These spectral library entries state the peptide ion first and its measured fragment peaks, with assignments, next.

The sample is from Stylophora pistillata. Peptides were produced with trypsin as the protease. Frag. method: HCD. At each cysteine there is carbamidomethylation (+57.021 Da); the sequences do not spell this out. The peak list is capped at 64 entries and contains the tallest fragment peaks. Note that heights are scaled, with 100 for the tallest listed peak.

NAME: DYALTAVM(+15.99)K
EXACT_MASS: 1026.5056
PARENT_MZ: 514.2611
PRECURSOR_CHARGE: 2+
# m/z	I (%)	ion
120.081	8
126.938	2
126.948	4
129.102	19	y1-18
133.061	5
136.076	15	imm(Y)
143.082	11
147.113	9	y1
157.133	2
166.086	7
175.119	5
183.113	2
185.165	2
187.108	9
197.129	2	int LT-18
201.123	2
213.160	2
215.138	2	int LT
240.134	2
244.165	3
247.110	4	int VM(+15.99)
248.070	2
251.102	100	a2
258.108	19
258.139	2
268.164	2
279.097	48	b2
288.204	4
294.147	14	y2
301.186	10
329.182	5
339.202	2
343.144	2
350.134	16	b3
357.176	4
385.252	3
393.217	6	y3
400.254	4	y4-64
456.282	2
457.274	9
464.253	8	y4
501.301	12	y5-64
551.269	3
556.344	9
557.346	14
565.300	19	y5
614.391	12	y6-64
660.377	2	y6-18
667.418	7
669.427	11
670.432	24
678.388	15	y6
685.423	21	y7-64
711.455	2
749.422	25	y7
769.497	7
773.339	5
777.410	2
779.387	2
781.396	2
787.433	2
883.522	2
884.531	15
892.463	3
//
Certainty: 0.99

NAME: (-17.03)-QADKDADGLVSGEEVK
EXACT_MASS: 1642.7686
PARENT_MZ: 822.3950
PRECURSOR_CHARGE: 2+
# m/z	I (%)	ion
129.102	96	y1-18
130.086	27	y1-17
136.075	74
147.112	67	y1
183.112	15
185.164	19	int LV-28
200.139	100
213.161	20	int LV
226.118	33
228.134	58
230.114	14
235.143	16
244.128	27	int DK
246.181	55	y2
248.159	14
259.092	16	int EE
320.161	31
341.219	26
357.214	13	y3-18
375.223	20	y3
377.201	14
403.145	13	int SGEE
426.196	16	b4
503.241	14
523.213	30	b5-18
541.223	75	b5
545.294	40
546.295	41
561.289	31	y5
584.266	13	a6
612.259	35	b6
648.319	95	y6
673.838	19	y13^2+
727.288	73	b7
747.387	52	y7
799.421	15
813.388	50	precursor-18^2+
860.466	13	y8
879.383	14	b9-18
897.383	23	b9
917.494	96	y9
930.476	19
950.479	17
968.453	13
978.441	13	b10-18
996.459	35	b10
1032.518	49	y10
1102.490	13
1103.554	60	y11
1104.537	14
1109.552	16
1110.542	18
1186.487	15
1187.483	16
1218.585	60	y12
1223.592	29
1224.598	32
1269.540	13	b13
1301.523	28
1302.516	55
1398.588	43	b14
1414.618	16
1415.611	32
1497.650	14	b15
//
Certainty: 0.99